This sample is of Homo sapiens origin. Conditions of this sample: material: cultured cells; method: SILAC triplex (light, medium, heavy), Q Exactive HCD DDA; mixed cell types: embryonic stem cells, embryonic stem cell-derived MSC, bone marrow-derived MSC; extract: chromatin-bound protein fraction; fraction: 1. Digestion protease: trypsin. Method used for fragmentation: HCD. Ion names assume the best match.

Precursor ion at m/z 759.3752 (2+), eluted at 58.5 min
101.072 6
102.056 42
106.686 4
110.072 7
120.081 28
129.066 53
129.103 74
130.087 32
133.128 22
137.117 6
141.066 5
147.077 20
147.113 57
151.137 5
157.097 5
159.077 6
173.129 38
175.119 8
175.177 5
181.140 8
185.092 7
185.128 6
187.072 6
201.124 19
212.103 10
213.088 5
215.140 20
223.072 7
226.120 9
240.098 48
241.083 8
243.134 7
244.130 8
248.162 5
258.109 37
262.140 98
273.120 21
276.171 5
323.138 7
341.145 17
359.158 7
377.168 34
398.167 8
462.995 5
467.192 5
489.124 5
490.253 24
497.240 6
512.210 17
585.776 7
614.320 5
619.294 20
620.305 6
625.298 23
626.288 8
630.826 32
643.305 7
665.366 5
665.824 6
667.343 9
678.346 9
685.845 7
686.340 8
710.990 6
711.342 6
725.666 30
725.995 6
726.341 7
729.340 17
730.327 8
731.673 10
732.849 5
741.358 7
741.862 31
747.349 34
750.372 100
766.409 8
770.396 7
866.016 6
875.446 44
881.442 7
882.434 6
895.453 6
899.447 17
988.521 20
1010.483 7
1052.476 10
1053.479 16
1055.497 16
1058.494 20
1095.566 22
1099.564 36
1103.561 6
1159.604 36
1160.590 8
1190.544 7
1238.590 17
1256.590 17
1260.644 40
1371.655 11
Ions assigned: 147.113 y1 | 262.140 y2 | 377.168 y3 | 490.253 y4 | 619.294 y5 | 747.349 y6 | 875.446 y7 | 988.521 y8 | 1159.604 y10 | 1260.644 y11 | 630.826 y11^2 | 258.109 b2 | 359.158 b3 | 643.305 b6 | 899.447 b8 | 1371.655 b12 | 129.103 y1-H2O | 130.087 y1-NH3 | 244.130 y2-H2O | 729.340 y6-H2O | 730.327 y6-NH3 | 685.845 y12-H2O^2 | 686.340 y12-NH3^2 | 240.098 b2-H2O | 241.083 b2-NH3 | 341.145 b3-H2O | 398.167 b4-H2O | 512.210 b5-H2O | 625.298 b6-H2O | 626.288 b6-NH3 | 881.442 b8-H2O | 882.434 b8-NH3 | 1010.483 b9-H2O | 1238.590 b11-H2O | 620.305 b11-NH3^2 | 102.056 a1 | 750.372 p-H2O^2 | 141.066 internal-TG-H2O | 159.077 internal-TG | 215.140 internal-EL-CO | 243.134 internal-EL | 273.120 internal-TGN | 101.072 imm. Q
Best match: EQTGNLKQELDDK
ID confidence: 0.99
Modifications: none | Formula: C62H104N18O26 | Monoisotopic mass: 1516.7369 Da | Precursor error: -0.7 ppm | Matched intensity: 62% | Bonds covered: 10 of 12 | Protein: ATP-dependent RNA helicase DDX24 (DDX24, Q9GZR7) | Taxon: Homo sapiens | Residues whose order the peaks leave open: E1-Q2, G4-N5